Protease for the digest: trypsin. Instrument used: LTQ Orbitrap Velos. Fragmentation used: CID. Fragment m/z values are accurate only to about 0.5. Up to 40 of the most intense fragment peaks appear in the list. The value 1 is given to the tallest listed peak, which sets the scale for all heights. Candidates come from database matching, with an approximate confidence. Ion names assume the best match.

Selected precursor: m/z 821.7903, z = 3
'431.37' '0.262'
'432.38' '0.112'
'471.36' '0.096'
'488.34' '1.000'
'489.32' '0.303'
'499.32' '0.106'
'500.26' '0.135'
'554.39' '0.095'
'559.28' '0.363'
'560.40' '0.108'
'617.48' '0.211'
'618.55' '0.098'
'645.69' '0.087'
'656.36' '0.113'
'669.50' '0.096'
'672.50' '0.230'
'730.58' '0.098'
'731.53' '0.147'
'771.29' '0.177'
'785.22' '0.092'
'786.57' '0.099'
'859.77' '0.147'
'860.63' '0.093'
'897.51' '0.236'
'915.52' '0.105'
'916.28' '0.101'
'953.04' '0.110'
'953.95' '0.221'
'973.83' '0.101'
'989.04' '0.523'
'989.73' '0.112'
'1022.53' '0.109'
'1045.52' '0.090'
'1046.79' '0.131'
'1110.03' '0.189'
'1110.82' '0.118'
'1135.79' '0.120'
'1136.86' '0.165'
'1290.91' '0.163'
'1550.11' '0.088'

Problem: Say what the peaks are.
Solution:
431.37 → y4
488.34 → y5 +G
559.28 → y6 +A
672.50 → y7 +L
973.83 → y18(2+)
617.48 → b6
730.58 → b7 +L
1022.53 → b9 +EY
1135.79 → b10 +L
953.04 → b17(2+)
989.04 → b18(2+) +A
1110.03 → b21(2+) +GNA
471.36 → y5-NH3
897.51 → y9-NH3
645.69 → b12-H2O(2+)
489.32 → y5 13C
560.40 → y6 13C
618.55 → b6 13C

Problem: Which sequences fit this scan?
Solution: VYLAAVLEYLTAEILELAGNAAR
Assignment confidence: 0.99